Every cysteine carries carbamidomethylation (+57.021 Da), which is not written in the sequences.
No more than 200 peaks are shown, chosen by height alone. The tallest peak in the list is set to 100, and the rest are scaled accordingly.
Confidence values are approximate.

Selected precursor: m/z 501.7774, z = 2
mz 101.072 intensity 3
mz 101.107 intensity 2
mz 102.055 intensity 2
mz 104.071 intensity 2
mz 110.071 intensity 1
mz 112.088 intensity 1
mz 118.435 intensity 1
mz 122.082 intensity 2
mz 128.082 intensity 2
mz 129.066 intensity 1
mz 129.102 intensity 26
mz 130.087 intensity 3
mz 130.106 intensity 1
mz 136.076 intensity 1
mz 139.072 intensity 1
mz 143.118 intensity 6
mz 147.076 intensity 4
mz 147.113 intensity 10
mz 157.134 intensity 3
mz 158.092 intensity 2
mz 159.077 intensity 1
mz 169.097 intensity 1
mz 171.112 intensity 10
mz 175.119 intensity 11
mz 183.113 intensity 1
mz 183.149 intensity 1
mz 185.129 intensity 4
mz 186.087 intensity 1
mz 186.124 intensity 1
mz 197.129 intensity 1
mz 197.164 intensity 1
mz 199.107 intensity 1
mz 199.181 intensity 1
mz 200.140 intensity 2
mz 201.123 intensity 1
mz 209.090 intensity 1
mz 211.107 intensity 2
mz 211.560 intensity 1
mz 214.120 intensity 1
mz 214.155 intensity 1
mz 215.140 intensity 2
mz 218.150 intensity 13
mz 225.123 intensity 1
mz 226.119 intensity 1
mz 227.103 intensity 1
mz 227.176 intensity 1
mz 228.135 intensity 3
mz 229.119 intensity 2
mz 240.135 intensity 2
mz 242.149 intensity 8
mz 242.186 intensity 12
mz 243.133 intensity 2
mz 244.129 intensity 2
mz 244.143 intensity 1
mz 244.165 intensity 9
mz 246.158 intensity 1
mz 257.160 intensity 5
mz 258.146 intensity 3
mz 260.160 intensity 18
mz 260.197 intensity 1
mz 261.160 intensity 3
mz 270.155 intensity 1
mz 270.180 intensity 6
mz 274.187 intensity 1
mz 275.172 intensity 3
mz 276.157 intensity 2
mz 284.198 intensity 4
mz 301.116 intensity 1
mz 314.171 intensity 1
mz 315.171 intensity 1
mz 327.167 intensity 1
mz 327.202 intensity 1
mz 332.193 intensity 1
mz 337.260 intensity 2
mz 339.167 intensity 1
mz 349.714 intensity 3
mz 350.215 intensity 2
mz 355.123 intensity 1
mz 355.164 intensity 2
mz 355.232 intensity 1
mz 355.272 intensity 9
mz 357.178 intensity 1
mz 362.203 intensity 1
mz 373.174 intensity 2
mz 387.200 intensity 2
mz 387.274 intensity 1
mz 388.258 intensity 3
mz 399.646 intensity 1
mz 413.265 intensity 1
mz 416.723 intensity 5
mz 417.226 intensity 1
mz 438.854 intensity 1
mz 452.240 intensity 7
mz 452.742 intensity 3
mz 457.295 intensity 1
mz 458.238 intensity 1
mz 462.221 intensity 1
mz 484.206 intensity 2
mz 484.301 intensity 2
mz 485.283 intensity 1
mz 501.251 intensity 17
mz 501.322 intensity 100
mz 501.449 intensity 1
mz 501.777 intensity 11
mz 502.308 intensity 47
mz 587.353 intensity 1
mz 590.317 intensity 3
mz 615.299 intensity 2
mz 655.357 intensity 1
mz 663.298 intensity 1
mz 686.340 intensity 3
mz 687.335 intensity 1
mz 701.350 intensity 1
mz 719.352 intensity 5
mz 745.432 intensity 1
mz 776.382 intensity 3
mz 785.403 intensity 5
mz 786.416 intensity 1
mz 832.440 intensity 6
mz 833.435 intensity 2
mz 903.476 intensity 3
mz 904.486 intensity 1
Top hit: VALEKEDAK [99%]
PTMs: none
Elemental formula: C43H75N11O16
Bonds covered: 7 of 8
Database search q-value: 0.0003
Interpreted peaks: 101.107 imm. K, 102.055 imm. E, 129.102 y1-18, 130.087 y1-17, 130.106 y1-18 13C, 143.118 a2, 147.113 y1, 171.112 b2, 200.140 y2-18, 201.123 y2-17, 218.150 y2, 284.198 b3, 314.171 int. ALE, 373.174 int. KED, 416.723 y7^2, 417.226 y7^2 13C, 452.240 y8^2, 452.742 y8^2 13C, 462.221 y4, 501.777 precursor^2, 590.317 y5, 701.350 y6-18, 719.352 y6, 785.403 b7, 832.440 y7, 903.476 y8, 904.486 y8 13C

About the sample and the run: Sample from Marchantia polymorpha. Sample details: run type: fraction series; material: thallus with rhizoids; pooled conditions: Tak-1, Tak-2, Mpfer-1, Mpmri-1; extract: strong cation exchange fractionation; fraction: SCX fraction 6. Enzyme used for proteolysis: trypsin. Note that the data were acquired on Q Exactive Plus with HCD fragmentation.